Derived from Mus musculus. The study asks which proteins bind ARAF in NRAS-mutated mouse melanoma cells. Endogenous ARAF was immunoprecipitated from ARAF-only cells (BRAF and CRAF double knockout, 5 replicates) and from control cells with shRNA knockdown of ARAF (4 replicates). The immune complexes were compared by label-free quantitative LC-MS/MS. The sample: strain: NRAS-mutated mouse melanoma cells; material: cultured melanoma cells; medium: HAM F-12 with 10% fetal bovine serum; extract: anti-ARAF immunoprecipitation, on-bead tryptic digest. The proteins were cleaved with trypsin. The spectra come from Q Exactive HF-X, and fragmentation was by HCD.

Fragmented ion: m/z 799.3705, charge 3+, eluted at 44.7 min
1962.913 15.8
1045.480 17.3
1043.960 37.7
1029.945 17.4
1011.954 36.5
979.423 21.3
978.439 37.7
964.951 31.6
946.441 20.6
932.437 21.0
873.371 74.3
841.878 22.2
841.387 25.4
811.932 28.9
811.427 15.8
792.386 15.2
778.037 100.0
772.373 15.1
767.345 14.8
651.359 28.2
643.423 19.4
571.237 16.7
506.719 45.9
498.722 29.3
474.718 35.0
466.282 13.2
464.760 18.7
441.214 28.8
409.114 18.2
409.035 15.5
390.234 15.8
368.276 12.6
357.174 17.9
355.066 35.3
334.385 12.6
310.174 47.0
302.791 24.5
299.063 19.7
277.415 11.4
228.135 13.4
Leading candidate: RRGHNEM[Oxidation]DEPMFTQPLMYK
Reliability: 85%
Other candidates: RRGHNEMDEPM[Oxidation]FTQPLMYK, probability 5%
The site of the modification is ambiguous.
Mods: oxidation on M7
Formula: C102H158N30O31S3
Theoretical neutral mass: 2395.0871 Da
Error: +1.1 ppm
Share of listed intensity explained: 37%
Cleavages seen: 5 of 18
Source protein: 2-oxoglutarate dehydrogenase-like, mitochondrial (Ogdhl, E9Q7L0)
Taxon: Mus musculus
Peak assignments (top candidate):
310.174: y2
441.214: y3
506.719: b8^2+
571.237: b9^2+
873.371: b14^2+
978.439: b16^2+
1043.960: b17^2+
778.037: parent-CH4SO^3+